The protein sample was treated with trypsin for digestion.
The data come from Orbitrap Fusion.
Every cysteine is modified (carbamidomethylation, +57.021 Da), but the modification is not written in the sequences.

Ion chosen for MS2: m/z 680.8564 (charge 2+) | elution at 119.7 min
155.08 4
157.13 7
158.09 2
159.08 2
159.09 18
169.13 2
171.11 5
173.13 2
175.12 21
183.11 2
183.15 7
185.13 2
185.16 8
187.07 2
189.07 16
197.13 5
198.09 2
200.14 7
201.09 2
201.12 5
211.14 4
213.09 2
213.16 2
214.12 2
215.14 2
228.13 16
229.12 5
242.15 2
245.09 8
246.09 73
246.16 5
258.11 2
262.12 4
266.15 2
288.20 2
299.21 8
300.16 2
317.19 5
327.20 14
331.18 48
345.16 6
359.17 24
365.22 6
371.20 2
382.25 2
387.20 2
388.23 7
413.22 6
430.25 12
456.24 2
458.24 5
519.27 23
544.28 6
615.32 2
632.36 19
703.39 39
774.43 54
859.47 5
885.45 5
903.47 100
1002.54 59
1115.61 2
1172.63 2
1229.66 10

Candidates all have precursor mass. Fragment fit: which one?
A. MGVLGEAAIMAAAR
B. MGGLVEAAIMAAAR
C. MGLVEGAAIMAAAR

Chosen: B (MGGLVEAAIMAAAR).

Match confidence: 0.99
Assigned peaks: 903.47 y9 | 246.09 b3 | 1002.54 y10 | 774.43 y8 | 331.18 a4 | 703.39 y7 | 359.17 b4 | 519.27 y5 | 175.12 y1 | 632.36 y6 | 228.13 internal-GGL | 189.07 b2 | 327.20 internal-GGLV | 430.25 a5 | 1229.66 y13 | 185.16 internal-LV-28 | 388.23 y4 | 157.13 internal-AI-28 | 345.16 internal-MAAA | 171.11 internal-GL | 229.12 internal-VE | 246.16 y2 | 458.24 b5 | 201.12 internal-VE-28 | 317.19 y3 | 885.45 y9-18 | 158.09 y1-17 | 185.13 internal-AI | 387.20 internal-AAIM | 214.12 internal-AAA | 615.32 y6-17 | 213.16 internal-LV | 201.09 internal-EA | 1115.61 y11